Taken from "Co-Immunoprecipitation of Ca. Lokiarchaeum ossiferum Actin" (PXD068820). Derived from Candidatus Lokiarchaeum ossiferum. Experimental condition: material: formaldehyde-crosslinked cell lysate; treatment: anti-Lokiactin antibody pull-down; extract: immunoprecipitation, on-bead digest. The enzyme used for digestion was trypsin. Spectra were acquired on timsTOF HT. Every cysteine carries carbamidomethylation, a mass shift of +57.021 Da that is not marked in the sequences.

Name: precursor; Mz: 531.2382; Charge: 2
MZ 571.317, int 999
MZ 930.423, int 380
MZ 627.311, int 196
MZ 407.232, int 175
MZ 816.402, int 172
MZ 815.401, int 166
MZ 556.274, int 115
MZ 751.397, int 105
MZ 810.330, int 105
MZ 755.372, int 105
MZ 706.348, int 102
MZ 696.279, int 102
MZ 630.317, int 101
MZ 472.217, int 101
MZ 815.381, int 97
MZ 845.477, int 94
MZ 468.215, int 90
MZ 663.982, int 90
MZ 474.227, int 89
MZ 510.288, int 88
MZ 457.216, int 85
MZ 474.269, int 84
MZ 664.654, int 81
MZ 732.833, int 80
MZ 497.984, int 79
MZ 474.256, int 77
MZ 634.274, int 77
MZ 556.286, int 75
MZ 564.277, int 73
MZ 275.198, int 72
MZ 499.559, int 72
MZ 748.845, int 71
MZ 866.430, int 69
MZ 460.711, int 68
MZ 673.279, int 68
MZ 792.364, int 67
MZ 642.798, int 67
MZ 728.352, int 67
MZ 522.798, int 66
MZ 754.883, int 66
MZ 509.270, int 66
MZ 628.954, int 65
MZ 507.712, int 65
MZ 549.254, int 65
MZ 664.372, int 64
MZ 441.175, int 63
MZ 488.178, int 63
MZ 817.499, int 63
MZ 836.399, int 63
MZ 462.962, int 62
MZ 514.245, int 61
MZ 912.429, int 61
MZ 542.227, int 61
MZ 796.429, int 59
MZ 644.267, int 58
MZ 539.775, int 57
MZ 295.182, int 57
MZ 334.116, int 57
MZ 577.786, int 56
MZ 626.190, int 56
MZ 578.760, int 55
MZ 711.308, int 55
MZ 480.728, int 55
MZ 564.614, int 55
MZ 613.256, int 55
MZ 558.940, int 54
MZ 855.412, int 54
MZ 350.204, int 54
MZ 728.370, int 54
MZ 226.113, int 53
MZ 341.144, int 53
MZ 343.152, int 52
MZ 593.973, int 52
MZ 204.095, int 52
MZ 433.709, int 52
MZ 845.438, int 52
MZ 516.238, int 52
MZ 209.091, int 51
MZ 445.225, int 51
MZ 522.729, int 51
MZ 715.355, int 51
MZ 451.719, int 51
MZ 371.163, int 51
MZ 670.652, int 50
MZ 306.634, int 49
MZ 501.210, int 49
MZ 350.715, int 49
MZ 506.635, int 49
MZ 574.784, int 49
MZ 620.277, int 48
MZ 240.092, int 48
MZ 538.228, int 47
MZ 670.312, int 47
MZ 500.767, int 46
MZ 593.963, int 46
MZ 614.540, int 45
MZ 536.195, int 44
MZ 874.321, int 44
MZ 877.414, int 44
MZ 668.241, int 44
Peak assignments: 457.22 -> y(3) +YM(ox)K; 556.27 -> y(4) +V; 627.31 -> y(5) +A; 728.37 -> y(6) +T; 815.40 -> y(7) +S; 930.42 -> y(8) +D; 664.37 -> y(6)-CH4SO; 751.40 -> y(7)-CH4SO; 866.43 -> y(8)-CH4SO; 912.43 -> y(8)-H2O; 488.18 -> b(5)-H2O; 522.73 -> parent-NH3²⁺; 816.40 -> y(7) isotope
Assignment: MDSTAVYM(ox)K
Chance of being right: 90%
Modified residues: oxidation on M8
Formula: C44H72N10O16S2
Cleavages seen: 6 of 8
From protein: SCP2 domain-containing protein (NEF87_003518, A0ABY6HUN1)
Order taken from the database: Y7-K9